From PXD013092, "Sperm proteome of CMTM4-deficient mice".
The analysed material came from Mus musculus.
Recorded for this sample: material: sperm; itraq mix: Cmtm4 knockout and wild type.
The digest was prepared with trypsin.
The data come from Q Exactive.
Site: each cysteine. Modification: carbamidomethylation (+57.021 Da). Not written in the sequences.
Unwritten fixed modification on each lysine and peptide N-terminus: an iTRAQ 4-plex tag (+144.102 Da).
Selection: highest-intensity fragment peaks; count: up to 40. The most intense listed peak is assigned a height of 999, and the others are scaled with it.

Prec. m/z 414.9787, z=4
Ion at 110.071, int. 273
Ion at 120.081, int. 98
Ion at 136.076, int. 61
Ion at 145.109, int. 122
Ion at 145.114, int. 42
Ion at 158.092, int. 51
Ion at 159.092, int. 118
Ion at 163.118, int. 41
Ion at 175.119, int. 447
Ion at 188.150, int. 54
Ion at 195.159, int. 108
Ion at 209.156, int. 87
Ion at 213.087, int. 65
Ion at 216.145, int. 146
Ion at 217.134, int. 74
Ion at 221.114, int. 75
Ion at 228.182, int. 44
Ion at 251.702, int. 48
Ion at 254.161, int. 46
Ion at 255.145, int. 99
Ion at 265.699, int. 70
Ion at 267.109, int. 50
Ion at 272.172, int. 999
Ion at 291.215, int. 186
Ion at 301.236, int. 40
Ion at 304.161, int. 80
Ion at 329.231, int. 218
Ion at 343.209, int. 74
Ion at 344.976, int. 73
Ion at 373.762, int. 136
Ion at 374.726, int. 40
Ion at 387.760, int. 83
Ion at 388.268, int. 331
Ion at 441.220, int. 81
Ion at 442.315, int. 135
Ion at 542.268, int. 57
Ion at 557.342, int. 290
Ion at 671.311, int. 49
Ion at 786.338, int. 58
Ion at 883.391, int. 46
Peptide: KLPFPDETHER
Estimated confidence: 0.99
Competing matches: none in contention
PTMs: only the fixed ones; Theoretical neutral mass: 1655.8875 Da; Error: -1.1 ppm; Protein: GPI-anchor transamidase component GPAA1 (Gpaa1, Q9WTK3); Location: 111-121; Organism: Mus musculus; Neutral mass: 1655.886 Da
Fragment annotation: [(175.119, "y1"), (304.161, "y2"), (441.220, "y3"), (221.114, "y3^2"), (542.268, "y4"), (671.311, "y5"), (786.338, "y6"), (883.391, "y7"), (209.156, "b1^2"), (265.699, "b2^2"), (387.760, "b4^2"), (158.092, "y1-NH3"), (110.071, "immonium H"), (120.081, "immonium F"), (145.109, "whole tag")]